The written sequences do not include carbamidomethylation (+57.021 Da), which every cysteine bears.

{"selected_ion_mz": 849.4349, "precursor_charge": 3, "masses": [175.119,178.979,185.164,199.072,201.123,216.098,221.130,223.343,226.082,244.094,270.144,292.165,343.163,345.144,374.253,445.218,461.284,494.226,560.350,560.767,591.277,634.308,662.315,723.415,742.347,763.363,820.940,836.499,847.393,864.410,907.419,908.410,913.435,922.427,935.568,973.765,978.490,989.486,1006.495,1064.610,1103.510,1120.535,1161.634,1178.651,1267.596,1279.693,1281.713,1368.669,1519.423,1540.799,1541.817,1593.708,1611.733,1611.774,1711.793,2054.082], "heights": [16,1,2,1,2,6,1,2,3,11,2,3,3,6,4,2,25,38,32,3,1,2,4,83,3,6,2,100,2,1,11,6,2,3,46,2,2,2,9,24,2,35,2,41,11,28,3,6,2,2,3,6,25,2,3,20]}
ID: KYSDPATGSVNFTNEVIYVSAKR, 0.99
Modifications: none
Elemental formula: C113H176N30O37
Monoisotopic mass: 2545.2813 Da
Share of listed intensity explained: 89%
Source protein: Putative methyltransferase type 11 (NVIE_027650, A0A060HUD7)
Taxon: Nitrososphaera viennensis
Precursor neutral mass: 2545.283 Da
Order not fixed by the main ion series: K1-Y2, S3-D4, G8-S9, A21-K22
Fragment annotation:
175.119,y1
216.098,int. TN
226.082,int. NE-H2O
244.094,int. NE
270.144,int. PAT
292.165,b2
343.163,int. NEV
345.144,int. TNE
374.253,y3
461.284,y4
494.226,b4
560.350,y5
560.767,b11 2+
591.277,b5
634.308,b12 2+
662.315,b6
723.415,y6
763.363,b7
836.499,y7
847.393,b16-NH3 2+
907.419,b9
935.568,y8
978.490,a10
1006.495,b10
1064.610,y9
1103.510,b11-NH3
1120.535,b11
1161.634,y10-NH3
1178.651,y10
1267.596,b12
1279.693,y11
1540.799,y13
1593.708,b15-H2O
1611.733,b15

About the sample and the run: Species sampled: Nitrososphaera viennensis EN76. Experimental condition: strain: EN76; material: cells; treatment: copper limitation (TETA chelator); time: 13 days; extract: TRIzol protein extract. Proteins were digested with trypsin. The data come from Q Exactive Plus. Fragment m/z values are singly charged equivalents where a charge could be assigned, and as recorded otherwise.